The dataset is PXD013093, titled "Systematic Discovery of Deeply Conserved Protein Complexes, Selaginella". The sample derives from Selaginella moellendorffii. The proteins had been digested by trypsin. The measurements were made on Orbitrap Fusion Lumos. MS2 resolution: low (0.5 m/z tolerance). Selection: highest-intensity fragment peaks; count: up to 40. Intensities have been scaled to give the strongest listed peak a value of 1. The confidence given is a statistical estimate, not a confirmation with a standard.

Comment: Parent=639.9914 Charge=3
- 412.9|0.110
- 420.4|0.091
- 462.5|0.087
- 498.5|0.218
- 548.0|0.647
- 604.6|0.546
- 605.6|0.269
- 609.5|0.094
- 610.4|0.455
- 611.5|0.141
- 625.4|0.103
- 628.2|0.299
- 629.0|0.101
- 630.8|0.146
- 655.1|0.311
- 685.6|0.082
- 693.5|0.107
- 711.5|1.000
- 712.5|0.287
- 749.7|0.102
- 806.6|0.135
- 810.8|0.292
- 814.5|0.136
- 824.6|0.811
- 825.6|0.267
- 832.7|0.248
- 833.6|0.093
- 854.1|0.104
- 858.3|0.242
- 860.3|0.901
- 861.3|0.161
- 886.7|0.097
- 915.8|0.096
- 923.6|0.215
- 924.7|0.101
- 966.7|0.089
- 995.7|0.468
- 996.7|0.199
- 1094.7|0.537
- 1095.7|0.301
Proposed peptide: KAQVEEFYVITW(kyn)ESGK, probable, 90%
Modifications: oxidation to kynurenine on W12; Chemical formula: C88H132N20O28; Monoisotopic mass: 1916.9520 Da; Error: +0.2 ppm; Backbone bonds with an ion: 9 of 15
Assigned peaks: [(412.9, "y7(2+)"), (420.4, "y4"), (462.5, "y8(2+)"), (498.5, "b8(2+)"), (548.0, "b9(2+)"), (604.6, "b10(2+)"), (610.4, "y5"), (611.5, "y5+i"), (655.1, "b11(2+)"), (685.6, "b6"), (693.5, "y6-18"), (711.5, "y6"), (712.5, "y6+i"), (814.5, "b13(2+) or b7-18"), (824.6, "y7"), (825.6, "y7+i"), (832.7, "b7"), (833.6, "b7+i"), (858.3, "b14(2+)"), (860.3, "y14(2+)"), (886.7, "b15(2+) or y15-18(2+)"), (923.6, "y8"), (924.7, "y8+i"), (995.7, "b8"), (996.7, "b8+i"), (1094.7, "b9"), (1095.7, "b9+i")]